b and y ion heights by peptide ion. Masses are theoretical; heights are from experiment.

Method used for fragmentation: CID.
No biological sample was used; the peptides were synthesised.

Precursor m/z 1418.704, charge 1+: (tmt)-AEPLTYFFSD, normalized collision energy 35
430.250 [0.24] <b2>
527.303 [0.08] <b3>
640.387 [0.27] <b4>
741.434 [0.37] <b5>
779.325 [0.01] <y6>
904.498 [0.63] <b6>
989.461 [0.17] <y8>
1051.566 [1.00] <b7>
1118.504 [0.03] <y9>
1198.635 [0.83] <b8>
1285.667 [0.44] <b9>

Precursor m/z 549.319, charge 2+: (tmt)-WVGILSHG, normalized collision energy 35
213.098 [0.33] <y2>
263.653 [0.02] <y5++>
300.130 [0.22] <y3>
413.214 [0.12] <y4>
416.250 [0.07] <b1>
511.803 [0.31] <b7++>
515.318 [0.09] <b2>
526.298 [0.05] <y5>
572.339 [0.09] <b3>
583.320 [0.03] <y6>
682.388 [0.05] <y7>
685.423 [0.41] <b4>
798.508 [0.76] <b5>
885.540 [1.00] <b6>

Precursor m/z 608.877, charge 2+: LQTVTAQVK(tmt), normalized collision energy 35
242.150 [0.15] <b2>
343.198 [0.11] <b3>
376.276 [1.00] <y1>
442.266 [0.11] <b4>
475.344 [0.48] <y2>
488.305 [0.19] <y7++>
543.314 [0.15] <b5>
552.335 [0.04] <y8++>
603.403 [0.26] <y3>
674.440 [0.30] <y4>
742.409 [0.15] <b7>
775.488 [0.59] <y5>
841.478 [0.30] <b8>
874.556 [0.15] <y6>
975.604 [0.33] <y7>

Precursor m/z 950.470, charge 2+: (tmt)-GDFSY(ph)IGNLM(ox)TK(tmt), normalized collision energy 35
287.192 [0.03] <b1>
376.276 [0.27] <y1>
402.219 [0.85] <b2>
477.323 [0.34] <y2>
549.287 [0.22] <b3>
624.359 [0.13] <y3>
636.319 [0.14] <b4>
737.443 [0.16] <y4>
851.486 [0.20] <y5>
879.349 [1.00] <b5>
908.507 [0.46] <y6>
992.433 [0.40] <b6>
1021.591 [0.19] <y7>
1049.454 [0.12] <b7>
1163.497 [0.28] <b8>
1264.621 [0.07] <y8>
1276.581 [0.35] <b9>
1351.653 [0.14] <y9>
1423.617 [0.14] <b10>
1498.721 [0.42] <y10>
1524.664 [0.05] <b11>
1613.748 [0.03] <y11>

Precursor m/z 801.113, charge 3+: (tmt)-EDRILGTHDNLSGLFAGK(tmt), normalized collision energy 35
359.213 [0.09] <b1>
376.276 [0.41] <y1>
428.758 [0.05] <b5++>
433.297 [0.32] <y2>
457.269 [0.09] <b6++>
474.240 [0.14] <b2>
504.334 [0.36] <y3>
511.316 [0.05] <y8++>
568.337 [0.05] <y9++>
576.322 [0.09] <b8++>
625.851 [0.09] <y10++>
630.341 [0.14] <b3>
633.836 [1.00] <b9++>
651.403 [0.55] <y4>
690.857 [0.45] <b10++>
694.380 [0.18] <y11++>
743.425 [0.14] <b4>
744.904 [0.09] <y12++>
747.399 [0.55] <b11++>
764.487 [0.23] <y5>
773.415 [0.45] <y13++>
790.915 [0.14] <b12++>
819.426 [0.36] <b13++>
821.508 [0.23] <y6>
856.509 [0.09] <b5>
875.968 [0.32] <b14++>
886.499 [0.09] <y15++>
908.540 [0.36] <y7>
913.530 [0.09] <b6>
949.502 [0.50] <b15++>
964.549 [0.23] <y16++>
985.021 [0.23] <b16++>
1013.531 [0.27] <b17++>
1014.578 [0.23] <b7>
1021.624 [0.23] <y8>
1135.667 [0.27] <y9>
1250.694 [0.05] <y10>

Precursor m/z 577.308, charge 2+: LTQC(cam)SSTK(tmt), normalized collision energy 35
215.139 [0.04] <b2>
326.197 [0.03] <y4++>
343.198 [0.07] <b3>
376.276 [0.58] <y1>
470.242 [1.00] <y6++>
477.323 [0.60] <y2>
503.228 [0.32] <b4>
520.766 [0.24] <y7++>
564.355 [0.47] <y3>
590.260 [0.07] <b5>
651.387 [0.73] <y4>
677.292 [0.07] <b6>
778.340 [0.10] <b7>
811.418 [0.65] <y5>
939.477 [0.09] <y6>

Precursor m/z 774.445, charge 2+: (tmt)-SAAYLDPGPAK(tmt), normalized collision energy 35
317.202 [0.01] <b1>
376.276 [0.03] <y1>
388.239 [0.02] <b2>
459.276 [0.05] <b3>
544.366 [0.05] <y3>
601.387 [0.03] <y4>
622.340 [0.08] <b4>
698.440 [1.00] <y5>
735.424 [0.08] <b5>
813.467 [0.04] <y6>
850.451 [0.95] <b6>
926.551 [0.03] <y7>
1004.525 [0.02] <b8>
1089.614 [0.03] <y8>
1160.651 [0.02] <y9>
1172.615 [0.01] <b10>